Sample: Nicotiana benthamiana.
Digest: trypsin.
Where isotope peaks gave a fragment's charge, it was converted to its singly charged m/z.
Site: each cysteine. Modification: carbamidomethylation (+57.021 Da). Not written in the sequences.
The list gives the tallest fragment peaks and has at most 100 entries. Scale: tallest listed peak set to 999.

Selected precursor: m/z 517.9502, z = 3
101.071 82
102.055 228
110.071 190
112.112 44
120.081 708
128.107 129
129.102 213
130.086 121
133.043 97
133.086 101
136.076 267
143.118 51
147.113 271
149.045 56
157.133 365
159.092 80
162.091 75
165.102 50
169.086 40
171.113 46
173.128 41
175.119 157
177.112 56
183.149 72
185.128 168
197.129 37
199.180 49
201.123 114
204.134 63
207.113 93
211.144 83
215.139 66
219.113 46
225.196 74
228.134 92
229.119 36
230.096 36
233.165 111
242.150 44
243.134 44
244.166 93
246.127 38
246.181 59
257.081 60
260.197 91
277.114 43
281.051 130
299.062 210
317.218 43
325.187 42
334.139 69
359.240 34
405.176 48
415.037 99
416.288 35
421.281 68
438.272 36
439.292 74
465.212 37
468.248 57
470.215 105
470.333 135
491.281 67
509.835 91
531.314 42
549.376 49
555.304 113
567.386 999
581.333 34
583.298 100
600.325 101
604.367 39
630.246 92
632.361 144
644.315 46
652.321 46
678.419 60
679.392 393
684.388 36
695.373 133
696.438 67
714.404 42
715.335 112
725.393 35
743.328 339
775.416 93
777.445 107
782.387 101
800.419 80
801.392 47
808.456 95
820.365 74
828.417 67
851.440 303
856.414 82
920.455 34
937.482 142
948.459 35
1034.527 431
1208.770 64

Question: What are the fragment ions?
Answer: 147.113 y1 +K, 260.197 y2 +L, 470.333 y4 +PL, 567.386 y5 +P, 470.215 b4, 583.298 b5 +L, 743.328 b6 +C, 856.414 b7 +L, 129.102 y1-H2O, 130.086 y1-NH3, 678.419 y6-H2O, 555.304 a5, 715.335 a6, 828.417 a7, 421.281 int(PPLL), 101.071 imm(Q), 102.055 imm(E), 110.071 imm(H), 120.081 imm(F), 133.043 imm(C(cam))

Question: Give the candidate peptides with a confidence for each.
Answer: GFHQLCLEPPLLK (99%)

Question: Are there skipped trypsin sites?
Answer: Zero missed sites.

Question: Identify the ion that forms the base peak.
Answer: The annotation at m/z 567.386 is y5, which stands for the last 5 residues (PPLLK), charge 1+.

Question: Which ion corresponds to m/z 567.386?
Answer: The peak at m/z 567.386 comes from y5, that is, the last 5 residues (PPLLK), charge 1+.